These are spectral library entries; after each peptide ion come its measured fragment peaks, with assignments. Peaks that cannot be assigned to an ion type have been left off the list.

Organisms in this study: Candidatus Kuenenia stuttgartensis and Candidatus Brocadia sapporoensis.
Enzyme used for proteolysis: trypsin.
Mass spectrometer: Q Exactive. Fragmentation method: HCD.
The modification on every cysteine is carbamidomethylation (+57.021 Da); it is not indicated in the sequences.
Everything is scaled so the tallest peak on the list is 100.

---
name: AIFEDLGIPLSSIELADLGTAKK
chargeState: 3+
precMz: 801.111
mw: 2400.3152
m_z: [120.081, 129.102, 143.118, 147.112, 157.133, 171.112, 183.149, 185.128, 200.139, 201.123, 211.143, 229.118, 245.076, 249.123, 268.165, 275.207, 277.117, 280.165, 286.139, 298.175, 300.155, 332.196, 340.149, 346.244, 358.160, 385.207, 392.144, 399.223, 415.181, 447.292, 504.313, 505.228, 576.265, 617.396, 627.333, 732.423, 746.370, 771.938, 803.460, 916.544, 1045.586, 1158.669, 1245.702, 1332.734, 1445.818, 1542.870]
abundance: [100, 21, 11, 5, 75, 5, 37, 37, 5, 17, 23, 12, 7, 25, 4, 6, 32, 7, 29, 17, 7, 9, 9, 5, 5, 10, 46, 6, 10, 5, 11, 6, 7, 23, 8, 12, 4, 12, 18, 14, 24, 10, 14, 22, 6, 48]
assignment: ["immonium F", "y1-H2O", "int(LG-CO)", "y1", "a2", "int(LG)", "int(IP-CO)", "b2", "int(AK)", "int(LS)", "int(IP)", "int(DL)", "int(ED)", "int(FE-CO)", "int(GIP)", "y2", "int(FE)", "int(PLS-H2O)", "int(DLG)", "int(PLS)", "int(LAD)", "b3", "int(EDL-H2O)", "y3", "int(EDL)", "int(PLSS)", "int(FED)", "int(DLGI)", "int(EDLG)", "y4", "y5", "int(IFED)", "b5", "y6", "int(PLSSIE)", "y7", "b7", "y15++", "y8", "y9", "y10", "y11", "y12", "y13", "y14", "y15"]
Estimated confidence: confident, 99%

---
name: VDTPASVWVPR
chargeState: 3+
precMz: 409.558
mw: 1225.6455
m_z: [88.040, 112.088, 158.094, 159.092, 175.120, 187.109, 215.103, 238.120, 255.147, 256.131, 270.652, 272.173, 371.242, 557.322]
abundance: [20, 15, 22, 87, 100, 24, 19, 44, 44, 15, 20, 76, 39, 94]
assignment: ["immonium D", "immonium R-NH3", "y1-NH3", "immonium W", "y1", "a2", "b2", "int(PAS-H2O)", "y2-NH3", "int(PAS)", "y4-NH3++", "y2", "y3", "y4"]
Estimated confidence: confident, 99%

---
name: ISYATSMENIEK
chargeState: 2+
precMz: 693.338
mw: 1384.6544
m_z: [102.056, 104.054, 129.103, 130.087, 136.076, 147.113, 173.129, 183.114, 201.124, 258.147, 276.157, 346.178, 348.123, 503.290, 632.325, 850.409, 951.444, 1022.484]
abundance: [11, 13, 60, 21, 100, 23, 20, 8, 22, 5, 6, 12, 6, 8, 7, 7, 12, 10]
assignment: ["immonium E", "immonium M", "y1-H2O", "y1-NH3", "immonium Y", "y1", "a2", "b2-H2O", "b2", "y2-H2O", "y2", "b3-H2O", "int(SME)", "y4", "y5", "y7", "y8", "y9"]
Estimated confidence: confident, 99%